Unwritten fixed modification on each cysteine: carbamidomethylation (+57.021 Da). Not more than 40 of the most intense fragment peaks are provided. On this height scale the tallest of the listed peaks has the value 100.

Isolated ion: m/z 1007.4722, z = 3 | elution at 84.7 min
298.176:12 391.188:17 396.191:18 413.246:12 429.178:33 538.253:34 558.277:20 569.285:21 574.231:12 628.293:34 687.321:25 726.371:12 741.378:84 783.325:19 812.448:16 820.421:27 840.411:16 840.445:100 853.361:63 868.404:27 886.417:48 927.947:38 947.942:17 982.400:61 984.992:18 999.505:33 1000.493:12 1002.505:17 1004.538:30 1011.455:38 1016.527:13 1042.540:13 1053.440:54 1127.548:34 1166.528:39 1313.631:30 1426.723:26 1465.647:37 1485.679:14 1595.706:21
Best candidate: IEDSIEQAIQWLEGNQLAEADEFEDK, probability 99%
Elemental formula: C131H198N32O50; Monoisotopic mass: 3019.3935 Da; Precursor mass error: +0.4 ppm; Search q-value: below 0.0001; Observed mass: 3019.395 Da; Order not shown by the fragments: I1-I5, Q7-A8, G14-Q16, A20-E22, E24-K26
Assigned peaks: {"y7": 853.361, "y8": 982.400, "y9": 1053.440, "b8": 886.417, "y10": 1166.528, "y17++": 1011.455, "y13": 1465.647, "y4": 538.253, "b10": 1127.548, "b9": 999.505, "b11": 1313.631, "b8-H2O": 868.404, "b12": 1426.723, "b6": 687.321, "b5": 558.277, "y3": 391.188}

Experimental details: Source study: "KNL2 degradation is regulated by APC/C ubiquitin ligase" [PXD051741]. Sample organism: Arabidopsis thaliana. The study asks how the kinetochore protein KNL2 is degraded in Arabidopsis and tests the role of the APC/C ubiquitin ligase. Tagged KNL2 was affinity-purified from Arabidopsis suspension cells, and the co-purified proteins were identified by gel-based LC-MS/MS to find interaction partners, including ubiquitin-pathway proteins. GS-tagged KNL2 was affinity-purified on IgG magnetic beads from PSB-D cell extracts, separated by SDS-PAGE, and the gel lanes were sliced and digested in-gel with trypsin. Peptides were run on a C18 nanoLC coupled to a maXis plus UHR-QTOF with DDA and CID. Proteins were proteolysed with trypsin. Data acquired on maXis.